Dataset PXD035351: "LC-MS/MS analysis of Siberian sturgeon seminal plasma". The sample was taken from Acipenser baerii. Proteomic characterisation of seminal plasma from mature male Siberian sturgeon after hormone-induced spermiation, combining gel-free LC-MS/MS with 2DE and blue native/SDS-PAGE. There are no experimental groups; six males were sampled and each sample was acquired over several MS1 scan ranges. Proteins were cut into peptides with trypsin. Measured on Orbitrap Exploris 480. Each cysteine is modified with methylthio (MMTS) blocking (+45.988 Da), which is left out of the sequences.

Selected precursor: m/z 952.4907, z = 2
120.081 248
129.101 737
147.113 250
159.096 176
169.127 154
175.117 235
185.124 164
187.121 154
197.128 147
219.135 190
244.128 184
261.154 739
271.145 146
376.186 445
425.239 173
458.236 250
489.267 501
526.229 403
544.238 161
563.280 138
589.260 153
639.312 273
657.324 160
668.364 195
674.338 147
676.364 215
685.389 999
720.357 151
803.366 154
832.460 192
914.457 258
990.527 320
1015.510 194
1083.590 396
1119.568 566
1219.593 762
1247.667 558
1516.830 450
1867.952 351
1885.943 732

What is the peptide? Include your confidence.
{"GTGGDGVLKETGFPVLDNK": "99%"}

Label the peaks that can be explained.
147.113 [y1]; 261.154 [y2]; 376.186 [y3]; 489.267 [y4]; 685.389 [y6]; 832.460 [y7]; 990.527 [y9]; 1119.568 [y10]; 1247.667 [y11]; 1516.830 [y14]; 544.238 [b7]; 657.324 [b8]; 914.457 [b10]; 1015.510 [b11]; 1219.593 [b13]; 129.101 [y1-H2O]; 244.128 [y2-NH3]; 668.364 [y6-NH3]; 526.229 [b7-H2O]; 639.312 [b8-H2O]; 197.128 [internal-PV]; 425.239 [internal-PVLD]; 120.081 [imm F]